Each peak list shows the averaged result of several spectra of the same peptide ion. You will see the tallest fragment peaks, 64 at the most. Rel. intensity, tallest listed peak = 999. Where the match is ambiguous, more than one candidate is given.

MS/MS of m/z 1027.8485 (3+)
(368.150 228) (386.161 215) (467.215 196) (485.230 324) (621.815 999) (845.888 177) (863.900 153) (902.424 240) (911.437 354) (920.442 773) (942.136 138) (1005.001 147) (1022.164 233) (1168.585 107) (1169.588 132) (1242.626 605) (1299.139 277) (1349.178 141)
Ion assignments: 1242.63 [y(11)] | 621.82 [y(11)²⁺] | 1168.59 [y(23)²⁺] | 1299.14 [y(26)²⁺ +GGF] | 942.14 [y(28)³⁺ +QV] | 386.16 [b(3) +EQQ] | 485.23 [b(4) +V] | 863.90 [b(18)²⁺] | 920.44 [b(19)²⁺ +L] | 368.15 [b(3)-H2O] | 467.22 [b(4)-H2O] | 911.44 [b(19)-H2O²⁺] | 1022.16 [p-NH3³⁺]
Peptide: EQQVGGFTQVGAHGTGATLPPVDEQVISMK
Certainty: 0.60
Alternatives: something else, 0.40

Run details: The material is from Zea mays. How were the ions fragmented? By CID.